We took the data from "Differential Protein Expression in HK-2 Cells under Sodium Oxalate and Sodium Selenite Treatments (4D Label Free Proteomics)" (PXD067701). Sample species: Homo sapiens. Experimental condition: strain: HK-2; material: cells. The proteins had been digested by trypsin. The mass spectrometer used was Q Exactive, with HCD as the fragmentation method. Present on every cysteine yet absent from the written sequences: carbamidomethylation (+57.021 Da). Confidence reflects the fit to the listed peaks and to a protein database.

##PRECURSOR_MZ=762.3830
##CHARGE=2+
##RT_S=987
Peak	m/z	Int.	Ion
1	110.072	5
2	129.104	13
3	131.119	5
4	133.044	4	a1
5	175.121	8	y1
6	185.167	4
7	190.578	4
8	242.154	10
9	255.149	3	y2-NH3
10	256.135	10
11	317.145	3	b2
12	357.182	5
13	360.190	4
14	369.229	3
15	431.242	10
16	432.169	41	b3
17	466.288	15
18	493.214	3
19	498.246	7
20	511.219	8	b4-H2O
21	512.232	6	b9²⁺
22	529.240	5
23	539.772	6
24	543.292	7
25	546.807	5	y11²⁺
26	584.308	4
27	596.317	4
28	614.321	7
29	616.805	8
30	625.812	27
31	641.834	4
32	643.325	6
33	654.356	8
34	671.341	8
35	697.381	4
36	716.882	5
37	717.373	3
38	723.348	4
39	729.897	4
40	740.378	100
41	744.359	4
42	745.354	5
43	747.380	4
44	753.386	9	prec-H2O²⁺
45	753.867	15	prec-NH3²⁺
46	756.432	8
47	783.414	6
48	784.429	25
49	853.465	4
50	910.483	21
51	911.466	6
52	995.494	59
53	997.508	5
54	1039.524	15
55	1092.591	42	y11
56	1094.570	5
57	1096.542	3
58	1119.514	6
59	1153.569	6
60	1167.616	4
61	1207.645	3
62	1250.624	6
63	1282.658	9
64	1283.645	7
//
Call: CRDPPSNPVAASPR (90%)
Mods: only the fixed ones
Molecular formula: C62H102N22O21S
Theoretical neutral mass: 1522.7311 Da
Explained intensity: 22%
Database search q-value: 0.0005
Order not shown by the fragments: C1-R2, P4-V9, A10-P13